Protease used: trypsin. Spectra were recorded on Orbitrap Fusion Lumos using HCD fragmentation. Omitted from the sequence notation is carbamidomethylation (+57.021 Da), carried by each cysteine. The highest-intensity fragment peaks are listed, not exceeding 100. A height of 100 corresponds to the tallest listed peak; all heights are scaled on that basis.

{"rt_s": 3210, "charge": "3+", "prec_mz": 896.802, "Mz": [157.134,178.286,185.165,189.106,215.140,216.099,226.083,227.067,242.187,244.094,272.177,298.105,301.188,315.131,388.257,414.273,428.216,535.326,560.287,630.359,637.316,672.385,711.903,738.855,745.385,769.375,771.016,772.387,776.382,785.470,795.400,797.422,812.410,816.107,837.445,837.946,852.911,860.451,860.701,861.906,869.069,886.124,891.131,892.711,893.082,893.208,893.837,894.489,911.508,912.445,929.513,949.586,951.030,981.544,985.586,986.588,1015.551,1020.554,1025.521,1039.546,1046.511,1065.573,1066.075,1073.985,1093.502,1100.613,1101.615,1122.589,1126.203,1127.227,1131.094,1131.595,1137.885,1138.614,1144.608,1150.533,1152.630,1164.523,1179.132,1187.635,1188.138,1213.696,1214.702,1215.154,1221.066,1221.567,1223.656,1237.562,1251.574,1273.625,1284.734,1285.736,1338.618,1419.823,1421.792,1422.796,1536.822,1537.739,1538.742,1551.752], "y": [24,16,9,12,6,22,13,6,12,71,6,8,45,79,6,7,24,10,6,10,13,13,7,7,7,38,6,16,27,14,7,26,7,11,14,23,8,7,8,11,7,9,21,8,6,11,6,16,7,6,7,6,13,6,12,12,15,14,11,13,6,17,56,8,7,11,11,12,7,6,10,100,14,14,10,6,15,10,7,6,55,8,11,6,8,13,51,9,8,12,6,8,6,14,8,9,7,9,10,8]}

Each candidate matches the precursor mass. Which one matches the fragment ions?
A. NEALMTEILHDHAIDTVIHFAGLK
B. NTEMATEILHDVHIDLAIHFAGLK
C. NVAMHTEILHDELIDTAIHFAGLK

Answer: A

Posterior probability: 0.99
Annotation:
315.131: b3
244.094: b2
428.216: b4
837.946: y15²⁺ isotope
216.099: a2
891.131: precursor-NH3³⁺
1065.573: y19²⁺
837.445: y15²⁺
785.470: y7
226.083: b2-H2O
672.385: y6
1122.589: y20-NH3²⁺
986.588: y9 isotope
985.586: y9
242.187: y2-H2O
1101.615: y10 isotope
1100.613: y10
1214.702: y11 isotope
535.326: y5
1131.094: y20²⁺
1422.796: y13 isotope
1285.736: y12 isotope
1213.696: y11
1421.792: y13
298.105: b3-NH3
1179.132: y21-NH3²⁺
1536.822: y14
1187.635: y21²⁺
388.257: y4
1284.734: y12
227.067: b2-NH3